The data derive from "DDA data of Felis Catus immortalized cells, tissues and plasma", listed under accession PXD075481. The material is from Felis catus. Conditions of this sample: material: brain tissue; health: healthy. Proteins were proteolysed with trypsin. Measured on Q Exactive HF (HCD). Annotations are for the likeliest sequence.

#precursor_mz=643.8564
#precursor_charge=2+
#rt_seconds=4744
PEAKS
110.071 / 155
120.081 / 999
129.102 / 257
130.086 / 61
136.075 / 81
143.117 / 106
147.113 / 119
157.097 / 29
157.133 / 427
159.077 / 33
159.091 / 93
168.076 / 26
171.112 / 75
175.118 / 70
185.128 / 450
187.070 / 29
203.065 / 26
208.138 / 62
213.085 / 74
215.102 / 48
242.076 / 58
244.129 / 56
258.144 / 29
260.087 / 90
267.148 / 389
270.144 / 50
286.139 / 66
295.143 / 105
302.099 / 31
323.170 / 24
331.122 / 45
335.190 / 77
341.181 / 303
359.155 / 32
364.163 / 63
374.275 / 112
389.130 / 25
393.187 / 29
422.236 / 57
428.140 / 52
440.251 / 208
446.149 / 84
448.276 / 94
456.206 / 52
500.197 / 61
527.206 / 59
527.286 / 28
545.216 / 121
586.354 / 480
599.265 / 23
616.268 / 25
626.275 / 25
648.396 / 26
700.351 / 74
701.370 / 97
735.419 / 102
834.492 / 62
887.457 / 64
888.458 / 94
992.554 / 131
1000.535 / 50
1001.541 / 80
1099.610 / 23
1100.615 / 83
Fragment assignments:
y1 +K	147.11
y3 +TS	335.19
y4 +L	448.28
y6 +TV	648.40
y7 +S	735.42
y8 +V	834.49
y10 +SA	992.55
b2 +FF	295.14
y1-H2O	129.10
y1-NH3	130.09
b3-H2O	364.16
a2	267.15
int. SAV	258.14
immonium F	120.08
Peptide: FFSAVSTVLTSK (99%)
Chemical formula: C60H95N13O18
Share of listed intensity explained: 36%
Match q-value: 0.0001
Stretches of unproven order: S3-A4, T7-V8, T10-S11
Another precursor seems to contribute: IAVGSDADVVIWDPDKVK/3 at m/z 643.01, with b2 185.13, y3 374.28, y5 586.35, y7 887.46, y9 1099.61